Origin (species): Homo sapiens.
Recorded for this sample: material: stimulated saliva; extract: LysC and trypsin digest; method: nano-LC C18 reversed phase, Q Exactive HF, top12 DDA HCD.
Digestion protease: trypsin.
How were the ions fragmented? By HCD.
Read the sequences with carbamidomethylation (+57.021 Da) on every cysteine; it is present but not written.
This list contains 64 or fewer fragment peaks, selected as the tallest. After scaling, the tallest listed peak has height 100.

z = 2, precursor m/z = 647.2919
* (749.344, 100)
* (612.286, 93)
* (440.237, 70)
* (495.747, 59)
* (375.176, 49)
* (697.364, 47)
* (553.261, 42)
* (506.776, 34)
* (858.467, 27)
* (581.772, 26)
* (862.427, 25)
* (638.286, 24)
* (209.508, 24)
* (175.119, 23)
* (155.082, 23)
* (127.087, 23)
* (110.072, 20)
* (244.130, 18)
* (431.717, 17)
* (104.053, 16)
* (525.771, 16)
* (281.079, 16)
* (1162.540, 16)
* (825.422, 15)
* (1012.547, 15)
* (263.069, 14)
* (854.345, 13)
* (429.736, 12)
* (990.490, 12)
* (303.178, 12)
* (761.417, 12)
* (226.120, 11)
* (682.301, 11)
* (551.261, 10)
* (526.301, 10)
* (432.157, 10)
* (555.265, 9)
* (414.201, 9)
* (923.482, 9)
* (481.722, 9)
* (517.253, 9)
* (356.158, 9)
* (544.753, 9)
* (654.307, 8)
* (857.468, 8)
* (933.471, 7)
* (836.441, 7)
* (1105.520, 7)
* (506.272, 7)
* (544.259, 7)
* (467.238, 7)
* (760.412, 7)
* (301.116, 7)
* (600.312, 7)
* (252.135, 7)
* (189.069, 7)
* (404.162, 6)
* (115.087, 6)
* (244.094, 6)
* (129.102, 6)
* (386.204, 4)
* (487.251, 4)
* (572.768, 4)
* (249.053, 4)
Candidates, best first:
- MGN[Deamidated]GALHGDHQR (0.99)
Molecular formula: C51H80N20O18S | Error: +0.9 ppm | Intensity explained: 62% | Taxon: Homo sapiens
Fragment assignments: {"104.053": "immonium M", "110.072": "immonium H", "175.119": "y1", "189.069": "b2", "244.094": "internal N[Deamidated]GA", "301.116": "internal GN[Deamidated]GA", "303.178": "y2", "375.176": "y6 2+", "404.162": "a5", "431.717": "y7 2+", "432.157": "b5", "440.237": "y3", "467.238": "y8 2+", "495.747": "y9 2+", "544.259": "y10-H2O 2+", "544.753": "y10-NH3 2+", "553.261": "y10 2+", "555.265": "y4", "572.768": "y11-H2O 2+", "581.772": "y11 2+", "612.286": "y5", "638.286": "prec-H2O 2+", "654.307": "a7", "682.301": "b7", "749.344": "y6", "854.345": "b9", "862.427": "y7", "933.471": "y8", "990.490": "y9", "1105.520": "y10", "1162.540": "y11"}